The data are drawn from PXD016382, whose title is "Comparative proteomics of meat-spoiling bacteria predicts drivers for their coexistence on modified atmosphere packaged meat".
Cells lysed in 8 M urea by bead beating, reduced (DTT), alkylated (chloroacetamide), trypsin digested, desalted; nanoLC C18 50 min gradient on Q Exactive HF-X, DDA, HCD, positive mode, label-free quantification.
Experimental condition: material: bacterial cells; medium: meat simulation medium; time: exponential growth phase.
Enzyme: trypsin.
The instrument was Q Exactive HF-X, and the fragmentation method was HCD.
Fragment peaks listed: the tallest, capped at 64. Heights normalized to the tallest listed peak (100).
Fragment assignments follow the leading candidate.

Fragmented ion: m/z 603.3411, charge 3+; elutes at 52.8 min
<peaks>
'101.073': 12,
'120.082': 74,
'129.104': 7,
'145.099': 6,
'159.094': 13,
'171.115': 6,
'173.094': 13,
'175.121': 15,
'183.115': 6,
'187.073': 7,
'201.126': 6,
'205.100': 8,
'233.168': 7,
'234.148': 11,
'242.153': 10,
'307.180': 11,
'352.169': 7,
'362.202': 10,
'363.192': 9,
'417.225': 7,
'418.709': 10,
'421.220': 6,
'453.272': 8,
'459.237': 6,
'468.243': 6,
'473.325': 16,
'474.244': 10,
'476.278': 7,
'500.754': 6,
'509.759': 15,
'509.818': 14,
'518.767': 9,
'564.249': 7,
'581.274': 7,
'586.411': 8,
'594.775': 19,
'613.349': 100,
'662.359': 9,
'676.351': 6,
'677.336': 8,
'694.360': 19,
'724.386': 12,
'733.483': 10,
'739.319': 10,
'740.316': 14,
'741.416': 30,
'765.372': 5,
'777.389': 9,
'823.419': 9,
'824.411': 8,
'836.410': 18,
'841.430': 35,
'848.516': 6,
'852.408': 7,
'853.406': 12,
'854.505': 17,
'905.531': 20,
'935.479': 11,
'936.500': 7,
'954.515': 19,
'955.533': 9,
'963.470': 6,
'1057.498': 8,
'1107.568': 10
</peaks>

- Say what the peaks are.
  175.121 y1 +R
417.225 y3 +NQ
613.349 y5 +PV
307.180 y5 2+
741.416 y6 +Q
581.274 b5
694.360 b6 +L
841.430 b7 +F
421.220 b7 2+
954.515 b8 +I
724.386 y6-NH3
564.249 b5-NH3
676.351 b6-H2O
677.336 b6-NH3
823.419 b7-H2O
824.411 b7-NH3
936.500 b8-H2O
101.073 a1
242.153 int IQ
120.082 imm(F)

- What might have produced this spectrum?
  QHTDVLFIIQPVNQR (confidence 99%)
Probably co-isolated: QDWDWLESK (2+), giving y2 234.148, y3 363.192, y4 476.278, y5 662.359, y6 777.389, y7 963.470